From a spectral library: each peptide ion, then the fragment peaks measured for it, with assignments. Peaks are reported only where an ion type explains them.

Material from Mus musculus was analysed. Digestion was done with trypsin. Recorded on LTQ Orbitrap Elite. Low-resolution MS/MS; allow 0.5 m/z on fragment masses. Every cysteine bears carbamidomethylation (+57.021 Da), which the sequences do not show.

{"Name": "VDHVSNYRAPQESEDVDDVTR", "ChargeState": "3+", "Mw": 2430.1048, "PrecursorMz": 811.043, "masses": [334.20, 352.21, 353.23, 375.30, 433.26, 451.29, 490.32, 538.35, 605.32, 634.52, 704.42, 740.04, 778.39, 890.77, 947.71, 991.27, 1029.12, 1035.59, 1040.77, 1109.25, 1164.62], "heights": [463, 611, 179, 275, 320, 432, 618, 157, 487, 432, 944, 6182, 1412, 1648, 1262, 10000, 360, 346, 2939, 611, 130], "ann": ["b3-H2O", "b3", "b3 isotope", "y3", "b4-H2O", "b4", "y4", "b5", "y5", "b11^2+", "y6", "y19^3+", "y20^3+", "y15^2+", "y16^2+", "y17^2+", "b18^2+", "y9", "y18^2+", "y19^2+", "y10"]}
Confidence in the match: very strong

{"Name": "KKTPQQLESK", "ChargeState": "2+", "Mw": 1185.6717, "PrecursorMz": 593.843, "masses": [234.17, 239.22, 257.22, 341.34, 358.42, 363.31, 415.30, 437.41, 465.85, 477.33, 521.04, 530.01, 584.77, 711.47, 732.42, 824.52, 829.44, 830.57, 912.56, 930.54, 931.65, 953.73, 954.63, 1058.77, 1059.74], "heights": [1185, 286, 931, 397, 929, 243, 436, 378, 570, 887, 3406, 8340, 10000, 583, 249, 632, 7749, 2238, 1401, 4160, 2322, 2166, 1163, 1400, 457], "ann": ["y2", "b2-H2O", "b2", "b3-NH3", "b3", "y3", "y7^2+", "b4-H2O", "y8^2+", "b8^2+", "b9^2+ or y9-H2O^2+", "y9^2+", "precursor-H2O^2+", "b6", "y6", "b7", "y7", "y7 isotope", "y8-H2O", "y8", "y8 isotope", "b8", "b8 isotope", "y9", "y9 isotope"]}
Confidence in the match: very strong